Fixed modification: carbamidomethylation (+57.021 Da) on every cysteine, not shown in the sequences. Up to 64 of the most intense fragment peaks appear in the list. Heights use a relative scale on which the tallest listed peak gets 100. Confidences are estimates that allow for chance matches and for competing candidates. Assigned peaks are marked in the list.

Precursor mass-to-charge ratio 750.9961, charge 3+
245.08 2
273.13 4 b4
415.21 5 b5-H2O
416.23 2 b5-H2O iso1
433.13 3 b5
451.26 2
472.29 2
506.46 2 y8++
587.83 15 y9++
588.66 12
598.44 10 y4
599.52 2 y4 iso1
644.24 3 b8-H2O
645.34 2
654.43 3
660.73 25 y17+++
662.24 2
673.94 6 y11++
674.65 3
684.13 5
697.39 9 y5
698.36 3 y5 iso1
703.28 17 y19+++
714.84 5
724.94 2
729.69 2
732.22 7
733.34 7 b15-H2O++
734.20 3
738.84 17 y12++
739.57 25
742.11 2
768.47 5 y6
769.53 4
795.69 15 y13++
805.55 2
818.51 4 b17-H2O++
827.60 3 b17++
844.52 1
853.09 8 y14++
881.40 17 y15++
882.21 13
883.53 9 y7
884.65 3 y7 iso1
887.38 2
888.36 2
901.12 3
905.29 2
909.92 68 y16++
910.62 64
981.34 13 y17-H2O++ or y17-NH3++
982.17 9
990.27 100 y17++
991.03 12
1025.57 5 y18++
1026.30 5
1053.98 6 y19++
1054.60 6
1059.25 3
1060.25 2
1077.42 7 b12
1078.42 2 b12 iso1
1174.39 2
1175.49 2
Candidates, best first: {"GSGACGGDNEGDYKDAVFYLR": 0.99}
Modified residues: only the fixed ones | Formula: C95H139N27O35S | Theoretical neutral mass: 2249.9648 Da | Mass error: +0.8 ppm | Cleavages seen: 15 of 20 | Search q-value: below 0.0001 | Observed mass: 2249.966 Da | Residues the ladder does not order: G1-S2, G11-D12, F18-R21

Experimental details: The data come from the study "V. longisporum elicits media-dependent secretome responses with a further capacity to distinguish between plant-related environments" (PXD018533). Taxon: Verticillium longisporum. Recorded for this sample: strain: Vl43; material: culture supernatant (exoproteome); medium: simulated xylem medium; time: 4 days in test medium after 4 days pre-culture. Proteins were proteolysed with trypsin. Measured on LTQ Orbitrap Velos (CID). Low-resolution MS/MS; allow 0.5 m/z on fragment masses.